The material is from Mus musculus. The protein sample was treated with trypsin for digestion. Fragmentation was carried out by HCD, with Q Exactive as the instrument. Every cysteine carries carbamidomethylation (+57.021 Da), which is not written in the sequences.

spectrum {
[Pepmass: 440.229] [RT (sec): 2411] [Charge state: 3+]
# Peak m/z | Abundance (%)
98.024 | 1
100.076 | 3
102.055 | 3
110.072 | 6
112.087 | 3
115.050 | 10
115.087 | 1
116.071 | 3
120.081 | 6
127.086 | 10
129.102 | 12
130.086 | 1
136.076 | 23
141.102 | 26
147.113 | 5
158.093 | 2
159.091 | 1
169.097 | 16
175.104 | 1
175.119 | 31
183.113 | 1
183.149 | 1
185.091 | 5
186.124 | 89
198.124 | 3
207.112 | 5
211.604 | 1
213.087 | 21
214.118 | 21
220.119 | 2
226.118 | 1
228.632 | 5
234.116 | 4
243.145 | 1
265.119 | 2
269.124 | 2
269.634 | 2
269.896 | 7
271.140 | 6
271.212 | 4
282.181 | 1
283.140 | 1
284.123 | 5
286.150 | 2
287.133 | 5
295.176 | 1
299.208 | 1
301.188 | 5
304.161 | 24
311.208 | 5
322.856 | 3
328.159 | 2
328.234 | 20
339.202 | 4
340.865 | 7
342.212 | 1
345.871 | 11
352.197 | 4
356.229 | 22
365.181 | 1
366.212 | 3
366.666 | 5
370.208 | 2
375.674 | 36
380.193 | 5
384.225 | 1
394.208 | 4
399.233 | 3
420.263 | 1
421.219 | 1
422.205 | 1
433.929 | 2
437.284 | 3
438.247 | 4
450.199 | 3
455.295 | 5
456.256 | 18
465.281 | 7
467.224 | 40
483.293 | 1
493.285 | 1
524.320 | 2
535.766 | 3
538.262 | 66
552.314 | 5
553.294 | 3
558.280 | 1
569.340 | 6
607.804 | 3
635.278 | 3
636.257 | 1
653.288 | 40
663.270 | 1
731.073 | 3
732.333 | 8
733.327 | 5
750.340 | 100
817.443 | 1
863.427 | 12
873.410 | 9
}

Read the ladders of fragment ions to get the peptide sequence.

Precursor record: m/z 440.229 | charge 3+ | neutral mass 1317.665 Da.

Stepping through the y ions from the C-terminus, beginning from water plus a proton (19.018):
y1 175.119: +156.101 = R
y2 304.161: +129.042 = E
y3 467.224: +163.063 = Y
y4 538.262: +71.038 = A
y5 653.288: +115.026 = D
y6 750.340: +97.052 = P
y7 863.427: +113.087 = L/I
MH+ minus the last y ion: 455.25 = an open gap

b series, reading in from the N-terminus, initial value a proton (1.007):
b2 214.118: +213.111 = a gap, perhaps G + R, or N + V
b? 456.256: +242.138 = a gap, perhaps E + L/I, or K + N
b? 569.340: +113.084 = L/I

From these steps alone: (213.111 Da)(242.138 Da)LPDAYER. Each L may be isoleucine.

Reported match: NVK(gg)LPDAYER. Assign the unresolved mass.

NV accounts for the 213.111 gap (calc. 213.111).
K(gg) accounts for the 242.138 gap (calc. 242.138).
The whole peptide comes to 1317.668 Da, against 1317.665 measured.

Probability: 99%
Fragment annotation: {"y1": 175.119, "y2": 304.161, "y3": 467.224, "y3 2+": 234.116, "y4": 538.262, "y4 2+": 269.634, "y5": 653.288, "y6": 750.340, "y6 2+": 375.674, "y7": 863.427, "b2": 214.118, "b3": 456.256, "b3 2+": 228.632, "b4": 569.340, "y1-NH3": 158.093, "y2-H2O": 286.150, "y2-NH3": 287.133, "y3-NH3": 450.199, "y5-H2O": 635.278, "y5-NH3": 636.257, "y6-H2O": 732.333, "y6-H2O 2+": 366.666, "b3-H2O": 438.247, "b3-NH3 2+": 220.119, "b4-NH3": 552.314, "a2": 186.124, "internal PD-CO": 185.091, "internal PD": 213.087, "internal PDA": 284.123, "internal K(gg)L-CO": 328.234, "internal VK(gg)": 342.212, "internal K(gg)L": 356.229, "internal VK(gg)L": 455.295, "immonium E": 102.055, "immonium R-NH3": 112.087, "immonium Y": 136.076}